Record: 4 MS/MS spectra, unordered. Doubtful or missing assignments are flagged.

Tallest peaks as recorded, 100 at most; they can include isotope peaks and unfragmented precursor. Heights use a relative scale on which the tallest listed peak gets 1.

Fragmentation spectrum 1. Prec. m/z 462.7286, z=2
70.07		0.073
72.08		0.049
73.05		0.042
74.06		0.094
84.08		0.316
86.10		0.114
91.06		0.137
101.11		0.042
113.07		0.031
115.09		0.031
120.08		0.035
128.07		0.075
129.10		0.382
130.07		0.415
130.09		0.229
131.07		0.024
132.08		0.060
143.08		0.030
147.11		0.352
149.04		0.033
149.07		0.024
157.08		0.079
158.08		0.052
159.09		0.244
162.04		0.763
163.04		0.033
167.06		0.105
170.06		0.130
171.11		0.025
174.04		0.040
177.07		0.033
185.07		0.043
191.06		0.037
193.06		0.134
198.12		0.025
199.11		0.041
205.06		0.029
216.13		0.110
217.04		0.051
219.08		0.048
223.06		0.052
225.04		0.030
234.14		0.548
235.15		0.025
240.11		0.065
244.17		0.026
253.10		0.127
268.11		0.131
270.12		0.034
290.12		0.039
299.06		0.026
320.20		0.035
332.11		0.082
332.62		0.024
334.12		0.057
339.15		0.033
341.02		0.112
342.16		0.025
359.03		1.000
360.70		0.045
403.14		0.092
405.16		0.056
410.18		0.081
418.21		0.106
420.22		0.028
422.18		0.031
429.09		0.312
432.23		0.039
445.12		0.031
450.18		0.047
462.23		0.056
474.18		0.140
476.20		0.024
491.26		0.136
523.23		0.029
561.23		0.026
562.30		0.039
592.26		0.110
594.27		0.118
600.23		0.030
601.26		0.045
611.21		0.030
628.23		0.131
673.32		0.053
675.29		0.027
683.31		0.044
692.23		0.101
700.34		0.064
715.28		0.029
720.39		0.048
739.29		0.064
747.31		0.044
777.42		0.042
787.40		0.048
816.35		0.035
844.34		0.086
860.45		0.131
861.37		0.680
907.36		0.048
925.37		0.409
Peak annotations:
147.11,y1 +K
720.39,y6
360.70,y6^2
777.42,y7 +G
205.06,b2 +M[+15.9949]G
129.10,y1-18
130.09,y1-17
601.26,b6-64
177.07,a2
70.07,imm P
74.06,imm T
84.08,imm K-17
86.10,imm L/I
101.11,imm K
120.08,imm F
Best candidate: M[+15.9949]GPTDFIK
Match confidence: highly likely, 90%
Alternatives: none found

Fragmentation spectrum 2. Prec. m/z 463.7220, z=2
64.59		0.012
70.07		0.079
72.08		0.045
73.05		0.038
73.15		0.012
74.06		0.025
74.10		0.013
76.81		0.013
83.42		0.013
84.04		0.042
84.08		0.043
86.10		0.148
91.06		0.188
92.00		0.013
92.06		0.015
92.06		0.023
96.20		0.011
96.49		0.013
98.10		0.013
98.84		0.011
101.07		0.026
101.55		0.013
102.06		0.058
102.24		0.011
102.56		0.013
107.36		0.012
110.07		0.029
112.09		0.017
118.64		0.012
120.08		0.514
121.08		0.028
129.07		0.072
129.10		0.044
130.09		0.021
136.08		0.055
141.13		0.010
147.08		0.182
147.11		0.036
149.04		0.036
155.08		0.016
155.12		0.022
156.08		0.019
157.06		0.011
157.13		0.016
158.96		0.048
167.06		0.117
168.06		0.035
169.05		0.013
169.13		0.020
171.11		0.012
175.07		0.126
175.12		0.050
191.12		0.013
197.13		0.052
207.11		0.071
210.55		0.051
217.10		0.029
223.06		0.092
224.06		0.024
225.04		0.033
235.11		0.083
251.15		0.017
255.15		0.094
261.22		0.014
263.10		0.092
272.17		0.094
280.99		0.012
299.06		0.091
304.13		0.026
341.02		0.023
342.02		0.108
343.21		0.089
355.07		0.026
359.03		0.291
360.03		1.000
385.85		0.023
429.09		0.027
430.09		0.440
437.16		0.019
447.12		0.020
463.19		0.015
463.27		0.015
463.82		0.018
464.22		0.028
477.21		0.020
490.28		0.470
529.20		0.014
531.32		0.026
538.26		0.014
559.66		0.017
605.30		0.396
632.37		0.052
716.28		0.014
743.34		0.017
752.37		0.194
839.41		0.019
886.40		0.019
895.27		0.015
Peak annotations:
175.12,y1 +R
272.17,y2 +P
343.21,y3 +A
490.28,y4 +F
605.30,y5 +D
752.37,y6 +F
839.41,y7 +S
175.07,b2 +SS
437.16,b4 +FD
255.15,y2-17
157.06,b2-18
304.13,b3-18
147.08,a2
70.07,imm P
112.09,imm R-17
120.08,imm F
121.08,imm F isotope
Best candidate: SSFDFAPR
Match confidence: almost certain, 99%
Alternatives: none found

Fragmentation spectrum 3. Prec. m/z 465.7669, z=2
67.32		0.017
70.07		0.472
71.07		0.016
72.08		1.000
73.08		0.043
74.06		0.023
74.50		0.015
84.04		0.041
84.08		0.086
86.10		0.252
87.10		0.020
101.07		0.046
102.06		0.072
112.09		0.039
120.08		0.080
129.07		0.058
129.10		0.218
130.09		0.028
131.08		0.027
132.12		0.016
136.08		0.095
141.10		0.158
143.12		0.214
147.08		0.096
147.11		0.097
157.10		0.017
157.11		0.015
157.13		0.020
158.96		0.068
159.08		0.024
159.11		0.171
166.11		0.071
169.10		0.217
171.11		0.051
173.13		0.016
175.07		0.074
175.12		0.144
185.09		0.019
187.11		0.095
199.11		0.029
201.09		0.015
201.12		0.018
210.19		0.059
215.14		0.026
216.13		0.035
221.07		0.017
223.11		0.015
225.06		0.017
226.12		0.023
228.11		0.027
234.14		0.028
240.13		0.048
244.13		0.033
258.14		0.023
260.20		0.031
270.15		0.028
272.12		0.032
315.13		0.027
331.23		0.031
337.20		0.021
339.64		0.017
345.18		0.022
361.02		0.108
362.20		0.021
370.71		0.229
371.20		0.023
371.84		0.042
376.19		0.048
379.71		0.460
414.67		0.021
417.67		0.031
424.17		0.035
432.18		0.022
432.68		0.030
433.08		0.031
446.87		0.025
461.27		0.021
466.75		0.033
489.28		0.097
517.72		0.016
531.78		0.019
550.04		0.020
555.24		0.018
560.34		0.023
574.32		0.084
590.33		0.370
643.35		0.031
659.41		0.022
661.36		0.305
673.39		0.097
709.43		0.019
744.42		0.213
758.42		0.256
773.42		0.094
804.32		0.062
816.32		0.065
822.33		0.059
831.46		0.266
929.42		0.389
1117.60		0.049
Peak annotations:
147.11,y1 +K
260.20,y2 +L
331.23,y3 +A
574.32,y5 +NE
673.39,y6 +V
337.20,y6^2
744.42,y7 +A
831.46,y8 +S
187.11,b2 +VS
258.14,b3 +A
129.10,y1-18
130.09,y1-17
169.10,b2-18
240.13,b3-18
159.11,a2
315.13,int NEA
72.08,imm V
84.04,imm E-18
84.08,imm K-17
86.10,imm L/I
102.06,imm E
73.08,imm V isotope
87.10,imm L/I isotope
Best candidate: VSAVNEALK
Match confidence: almost certain, 99%
Alternatives: none found

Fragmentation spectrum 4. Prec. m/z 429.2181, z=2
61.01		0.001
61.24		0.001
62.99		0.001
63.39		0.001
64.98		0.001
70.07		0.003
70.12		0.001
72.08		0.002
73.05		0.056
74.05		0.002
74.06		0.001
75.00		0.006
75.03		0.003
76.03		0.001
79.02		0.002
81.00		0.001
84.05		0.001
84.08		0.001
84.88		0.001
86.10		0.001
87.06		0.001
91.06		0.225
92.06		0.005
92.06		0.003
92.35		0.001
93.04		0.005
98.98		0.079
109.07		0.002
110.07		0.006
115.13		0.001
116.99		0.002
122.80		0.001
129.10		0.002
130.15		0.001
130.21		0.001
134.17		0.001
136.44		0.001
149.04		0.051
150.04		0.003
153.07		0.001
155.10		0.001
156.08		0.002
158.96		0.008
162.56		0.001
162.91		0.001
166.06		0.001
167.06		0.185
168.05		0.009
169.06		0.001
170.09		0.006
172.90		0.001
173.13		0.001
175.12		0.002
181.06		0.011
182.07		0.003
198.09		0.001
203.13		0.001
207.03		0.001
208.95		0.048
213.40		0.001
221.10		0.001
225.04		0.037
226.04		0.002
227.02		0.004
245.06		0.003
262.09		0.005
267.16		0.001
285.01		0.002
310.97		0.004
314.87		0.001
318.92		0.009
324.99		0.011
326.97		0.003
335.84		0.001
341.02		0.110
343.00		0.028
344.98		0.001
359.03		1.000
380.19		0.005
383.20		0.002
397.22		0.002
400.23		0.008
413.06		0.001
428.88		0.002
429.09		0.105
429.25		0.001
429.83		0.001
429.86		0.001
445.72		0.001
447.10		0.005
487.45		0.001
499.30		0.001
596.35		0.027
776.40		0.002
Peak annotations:
175.12,y1 +R
400.23,y3 +PQ
499.30,y4 +V
596.35,y5 +P
262.09,b2 +NM[+15.9949]
383.20,y3-17
198.09,b2-64
245.06,b2-17
87.06,a1
397.22,p-64^2
70.07,imm P
72.08,imm V
84.05,imm Q-17
Best candidate: NM[+15.9949]PVPQR
Match confidence: about even, 60%
Alternatives: something unlisted - about even, 40%

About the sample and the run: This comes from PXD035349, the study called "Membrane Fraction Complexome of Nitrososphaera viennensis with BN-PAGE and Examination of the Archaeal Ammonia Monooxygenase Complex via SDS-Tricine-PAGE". Organism of origin: Nitrososphaera viennensis EN76. Protein digestion was performed with trypsin. The instrument in this experiment was Q Exactive HF. Where isotope peaks gave a fragment's charge, it was converted to its singly charged m/z.